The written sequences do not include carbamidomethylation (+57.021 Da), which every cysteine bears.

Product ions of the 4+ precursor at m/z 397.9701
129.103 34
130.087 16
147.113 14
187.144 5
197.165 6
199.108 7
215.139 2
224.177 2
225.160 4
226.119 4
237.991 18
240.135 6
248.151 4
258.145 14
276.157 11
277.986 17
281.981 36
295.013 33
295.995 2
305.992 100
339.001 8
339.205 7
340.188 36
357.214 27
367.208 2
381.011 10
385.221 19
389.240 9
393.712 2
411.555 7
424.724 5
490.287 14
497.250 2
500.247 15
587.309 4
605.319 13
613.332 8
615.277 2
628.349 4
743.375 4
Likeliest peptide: KLDLRDDKDTIEK (confidence 99%)
Modifications: none; Elemental formula: C67H117N19O25; Share of listed intensity explained: 48%; Measured neutral mass: 1587.851 Da
Matched peaks: 129.103: y1-18, 130.087: y1-17, 147.113: y1, 224.177: b2-18, 225.160: b2-17, 258.145: y2-18, 276.157: y2, 339.205: b3-18, 340.188: b3-17, 357.214: b3, 367.208: y6(2+), 385.221: internal-DLR, 389.240: y3, 393.712: parent-17(4+), 411.555: y10(3+), 424.724: y7(2+), 490.287: y4, 500.247: internal-DLRD, 587.309: y5-18, 605.319: y5

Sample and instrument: The sample is from Homo sapiens. The technique used to fragment the peptides was HCD.